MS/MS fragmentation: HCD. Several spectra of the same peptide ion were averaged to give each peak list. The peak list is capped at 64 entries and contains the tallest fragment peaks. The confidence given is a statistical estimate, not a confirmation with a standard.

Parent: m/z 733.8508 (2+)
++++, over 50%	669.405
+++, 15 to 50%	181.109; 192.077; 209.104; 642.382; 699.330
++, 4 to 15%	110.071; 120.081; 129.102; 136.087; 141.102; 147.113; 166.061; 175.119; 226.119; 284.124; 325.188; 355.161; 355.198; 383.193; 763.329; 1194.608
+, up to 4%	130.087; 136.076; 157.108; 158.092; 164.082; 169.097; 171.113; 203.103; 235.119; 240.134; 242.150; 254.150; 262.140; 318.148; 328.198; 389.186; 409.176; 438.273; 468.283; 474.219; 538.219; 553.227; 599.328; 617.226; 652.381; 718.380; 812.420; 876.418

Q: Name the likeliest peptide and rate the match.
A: AHPADVLPQEM(+15.99)DK
ID confidence: confident, 99%
Runners-up: n/a

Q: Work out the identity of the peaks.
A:
110.07,imm. H
129.10,y1-H2O
130.09,y1-NH3
147.11,y1
181.11,a2
209.10,b2
262.14,y2
284.12,int PAD
355.16,int PQE
383.19,int PADV
409.18,y3
438.27,int VLPQ
474.22,y4-CH4SO
538.22,y4
617.23,int PQEM(+15.99)D
699.33,y6-CH4SO
763.33,y6
812.42,y7-CH4SO
876.42,y7
1194.61,y11-CH4SO

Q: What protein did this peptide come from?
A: Ribosomal protein uL16 3-hydroxylase (roxA, P27431), residues 237 to 249.

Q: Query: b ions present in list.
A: b2.

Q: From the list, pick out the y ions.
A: y1, y2, y3, y4, y6 and y7.